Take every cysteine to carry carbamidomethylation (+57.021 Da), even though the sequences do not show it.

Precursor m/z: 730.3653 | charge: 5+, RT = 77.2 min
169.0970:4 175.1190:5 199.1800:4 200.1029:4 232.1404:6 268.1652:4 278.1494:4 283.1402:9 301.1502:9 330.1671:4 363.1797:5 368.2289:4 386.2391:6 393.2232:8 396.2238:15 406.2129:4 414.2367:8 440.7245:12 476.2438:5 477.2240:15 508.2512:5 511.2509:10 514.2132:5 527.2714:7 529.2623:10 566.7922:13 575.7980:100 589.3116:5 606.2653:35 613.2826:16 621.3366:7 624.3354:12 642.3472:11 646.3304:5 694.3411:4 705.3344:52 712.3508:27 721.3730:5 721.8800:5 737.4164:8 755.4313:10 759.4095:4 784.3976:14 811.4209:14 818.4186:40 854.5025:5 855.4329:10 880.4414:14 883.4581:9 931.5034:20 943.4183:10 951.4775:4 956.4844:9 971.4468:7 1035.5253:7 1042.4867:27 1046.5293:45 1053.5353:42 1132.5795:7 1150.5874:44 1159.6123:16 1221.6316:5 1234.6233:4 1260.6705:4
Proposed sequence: none found

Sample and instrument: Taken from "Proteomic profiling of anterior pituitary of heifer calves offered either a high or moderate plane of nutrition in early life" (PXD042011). Sample origin: Bos taurus. The sample: material: anterior pituitary; time: 21 weeks of age. Protease used: trypsin. Acquired on Q Exactive HF with HCD.